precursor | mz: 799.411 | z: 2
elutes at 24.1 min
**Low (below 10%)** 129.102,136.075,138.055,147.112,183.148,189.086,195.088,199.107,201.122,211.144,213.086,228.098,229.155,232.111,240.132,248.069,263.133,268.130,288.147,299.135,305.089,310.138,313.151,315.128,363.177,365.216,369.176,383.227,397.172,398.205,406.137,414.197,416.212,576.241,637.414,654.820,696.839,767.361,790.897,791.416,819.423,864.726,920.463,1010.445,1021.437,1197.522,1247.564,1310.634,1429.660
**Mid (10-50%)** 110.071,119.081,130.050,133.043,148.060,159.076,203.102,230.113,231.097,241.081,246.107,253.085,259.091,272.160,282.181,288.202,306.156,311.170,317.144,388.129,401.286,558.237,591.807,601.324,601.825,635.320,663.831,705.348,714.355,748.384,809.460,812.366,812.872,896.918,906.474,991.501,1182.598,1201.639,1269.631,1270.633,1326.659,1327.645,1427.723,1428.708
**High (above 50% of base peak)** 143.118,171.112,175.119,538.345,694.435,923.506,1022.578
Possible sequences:
* AVTGSC[Carbamidomethyl]VNDGVHIIR | 99%
PTMs: carbamidomethylation on C6
Elemental formula: C66H112N22O22S
Calculated monoisotopic mass: 1596.8042 Da
Bonds covered: 13 of 14
Source protein: Cubilin (CUBN, O60494)
Residues: 2972-2986
Taxon: Homo sapiens
Observed mass: 1596.807 Da
Order not shown by the fragments: A1-V2
Peak identities:
immonium H	110.071
immonium C(cam)	133.043
a2	143.118
int. TG	159.076
b2	171.112
y1	175.119
int. VT	201.122
int. TGS-H2O	228.098
int. TGS	246.107
int. SC[Carbamidomethyl]	248.069
b3	272.160
y2	288.202
int. GSC[Carbamidomethyl]	305.089
b4-H2O	311.170
b5-H2O	398.205
y3	401.286
int. TGSC[Carbamidomethyl]	406.137
b5	416.212
y4	538.345
b6-H2O	558.237
b6	576.241
y10 2+	591.807
y11 2+	635.320
y5	637.414
y12-H2O 2+	654.820
y12 2+	663.831
y6	694.435
y13-H2O 2+	705.348
y13 2+	714.355
prec-NH3 2+	790.897
y7	809.460
y8-NH3	906.474
y8	923.506
y9	1022.578
y10	1182.598
b12	1197.522
y11	1269.631
y11 isotope	1270.633
y12	1326.659

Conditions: Sample from Homo sapiens. Experimental condition: material: urine; clinical group: healthy; extract: protein fraction (ultrafiltration retentate, digested); fraction: fraction 6; method: LC-MS/MS, Q Exactive. Acquired with HCD fragmentation.